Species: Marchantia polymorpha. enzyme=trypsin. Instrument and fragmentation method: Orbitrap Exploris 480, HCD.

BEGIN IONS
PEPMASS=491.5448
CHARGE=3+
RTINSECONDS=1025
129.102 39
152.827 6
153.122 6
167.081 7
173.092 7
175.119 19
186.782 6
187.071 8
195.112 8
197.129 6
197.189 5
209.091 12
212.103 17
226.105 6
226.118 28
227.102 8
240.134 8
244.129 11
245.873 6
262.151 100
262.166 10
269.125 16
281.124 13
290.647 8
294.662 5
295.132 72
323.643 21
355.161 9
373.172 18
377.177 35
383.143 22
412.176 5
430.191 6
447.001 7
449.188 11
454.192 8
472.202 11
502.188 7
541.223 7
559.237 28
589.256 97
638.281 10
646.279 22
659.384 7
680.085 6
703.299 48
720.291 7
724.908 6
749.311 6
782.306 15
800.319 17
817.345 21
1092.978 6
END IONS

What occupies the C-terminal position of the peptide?
Arginine, symbol R.

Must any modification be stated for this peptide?
Modifications to report: none.

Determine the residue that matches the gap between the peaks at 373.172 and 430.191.
That is a gap of 57.019, so it matches glycine (G) (residue mass 57.021).

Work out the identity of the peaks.
y1 175.119; EG internal 187.071; PN internal 212.103; b2-18 226.118; b2-17 227.102; b2 244.129; y2 262.151; PNG internal 269.125; y5^2 295.132; y6^2 323.643; b3-18 355.161; b3 373.172; y3 377.177; b4 430.191; y9-17^2 449.188; b5-18 541.223; b5 559.237; y5 589.256; b6-18 638.281; y6 646.279; y7 703.299; y8-17 800.319; y8 817.345

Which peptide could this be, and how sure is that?
DKEGEPNGGPDDSR
Confidence: 0.99

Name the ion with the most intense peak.
Assignment for m/z 262.151: y2, i.e. the last 2 residues (SR), charge 1+.

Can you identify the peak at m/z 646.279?
Assignment for m/z 646.279: y6, i.e. the last 6 residues (GPDDSR), charge 1+.

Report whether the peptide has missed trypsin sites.
The enzyme failed to cut after K2, giving a count of 1.

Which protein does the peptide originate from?
Uncharacterized protein (Mp_6g00580, A0AAF6BM42), residues 171 to 184 (other genes whose proteins hold it: 1).